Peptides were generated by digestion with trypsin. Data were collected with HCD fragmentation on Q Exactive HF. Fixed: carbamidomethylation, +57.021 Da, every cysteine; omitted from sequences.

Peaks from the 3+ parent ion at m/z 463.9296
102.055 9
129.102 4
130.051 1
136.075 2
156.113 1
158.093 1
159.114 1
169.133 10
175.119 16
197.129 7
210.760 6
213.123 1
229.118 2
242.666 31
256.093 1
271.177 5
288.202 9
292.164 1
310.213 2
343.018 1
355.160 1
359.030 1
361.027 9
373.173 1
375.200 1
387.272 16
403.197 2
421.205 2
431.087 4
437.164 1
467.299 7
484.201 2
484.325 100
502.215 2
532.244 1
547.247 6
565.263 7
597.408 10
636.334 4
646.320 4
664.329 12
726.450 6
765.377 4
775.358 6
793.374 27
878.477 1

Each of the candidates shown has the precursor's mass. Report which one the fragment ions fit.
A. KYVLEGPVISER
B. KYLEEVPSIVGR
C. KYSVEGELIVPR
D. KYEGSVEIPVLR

Candidate D, KYEGSVEIPVLR.

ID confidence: secure
Labelled peaks:
- 102.055: immonium E
- 136.075: immonium Y
- 158.093: y1-NH3
- 169.133: int(PV-CO)
- 175.119: y1
- 197.129: int(PV)
- 229.118: int(VE)
- 242.666: y4++
- 271.177: y2-NH3
- 288.202: y2
- 292.164: b2
- 310.213: int(IPV)
- 373.173: int(EGSV)
- 387.272: y3
- 403.197: b3-H2O
- 421.205: b3
- 437.164: int(YEGS)
- 467.299: y4-NH3
- 484.325: y4
- 547.247: b5-H2O
- 565.263: b5
- 597.408: y5
- 636.334: a6
- 646.320: b6-H2O
- 664.329: b6
- 726.450: y6
- 765.377: a7
- 775.358: b7-H2O
- 793.374: b7